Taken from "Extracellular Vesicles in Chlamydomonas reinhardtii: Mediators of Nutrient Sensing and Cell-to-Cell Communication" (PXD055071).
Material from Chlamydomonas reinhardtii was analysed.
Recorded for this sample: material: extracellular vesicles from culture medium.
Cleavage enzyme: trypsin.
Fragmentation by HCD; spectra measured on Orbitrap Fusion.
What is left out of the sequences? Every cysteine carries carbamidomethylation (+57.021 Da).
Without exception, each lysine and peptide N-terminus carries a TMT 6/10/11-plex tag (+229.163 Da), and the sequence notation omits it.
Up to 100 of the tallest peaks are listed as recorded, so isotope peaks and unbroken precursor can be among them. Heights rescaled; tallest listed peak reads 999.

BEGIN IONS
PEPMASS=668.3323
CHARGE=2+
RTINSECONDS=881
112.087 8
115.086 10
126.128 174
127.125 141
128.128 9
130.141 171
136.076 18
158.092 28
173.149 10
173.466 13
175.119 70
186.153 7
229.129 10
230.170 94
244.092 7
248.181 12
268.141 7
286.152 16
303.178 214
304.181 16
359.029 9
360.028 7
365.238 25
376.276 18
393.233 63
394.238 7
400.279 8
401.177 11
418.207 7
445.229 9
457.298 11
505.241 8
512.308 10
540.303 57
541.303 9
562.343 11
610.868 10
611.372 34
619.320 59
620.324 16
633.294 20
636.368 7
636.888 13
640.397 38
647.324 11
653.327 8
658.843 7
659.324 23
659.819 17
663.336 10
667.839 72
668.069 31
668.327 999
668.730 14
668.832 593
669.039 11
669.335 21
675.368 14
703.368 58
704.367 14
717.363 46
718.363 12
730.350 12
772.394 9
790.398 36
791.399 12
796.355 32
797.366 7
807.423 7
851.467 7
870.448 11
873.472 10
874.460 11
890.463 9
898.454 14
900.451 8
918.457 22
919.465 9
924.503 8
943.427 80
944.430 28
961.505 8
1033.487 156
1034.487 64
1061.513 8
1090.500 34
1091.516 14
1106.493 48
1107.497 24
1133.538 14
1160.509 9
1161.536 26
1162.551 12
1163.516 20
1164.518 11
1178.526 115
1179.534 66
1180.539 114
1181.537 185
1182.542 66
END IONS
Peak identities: 175.119 is y(1)+ +R, 303.178 is y(3)+ +GA, 418.207 is y(4)+ +D, 633.294 is y(6)+ +SQ, 796.355 is y(7)+ +Y, 943.427 is y(8)+ +F, 393.233 is b(1)+ +Y, 540.303 is b(2)+ +F, 703.368 is b(3)+ +Y, 790.398 is b(4)+ +S, 918.457 is b(5)+ +Q, 1033.487 is b(6)+ +D, 1090.500 is b(7)+ +G, 1161.536 is b(8)+ +A, 158.092 is y(1)-NH3+, 229.129 is y(2)-NH3+, 286.152 is y(3)-NH3+, 401.177 is y(4)-NH3+, 772.394 is b(4)-H2O+, 900.451 is b(5)-H2O+, 365.238 is a(1)+, 512.308 is a(2)+, 675.368 is a(3)+, 890.463 is a(5)+, 659.324 is precursor-H2O++, 668.327 is precursor++, 244.092 is QD internal, 112.087 is immonium R-NH3, 136.076 is immonium Y, 230.170 is tag ion, 126.128 is reporter, 127.125 is reporter, 128.128 is reporter, 130.141 is reporter, 304.181 is y(3)+ M+1, 394.238 is b(1)+ M+1, 541.303 is b(2)+ M+1, 668.832 is precursor++ M+1, 669.335 is precursor++ M+2, 704.367 is b(3)+ M+1, 791.399 is b(4)+ M+1, 919.465 is b(5)+ M+1, 944.430 is y(8)+ M+1, 1034.487 is b(6)+ M+1
First choice: YFYSQDGAR
Confidence: near certain
Close rivals: none
Theoretical neutral mass: 1334.6458 Da
Share of listed intensity explained: 72%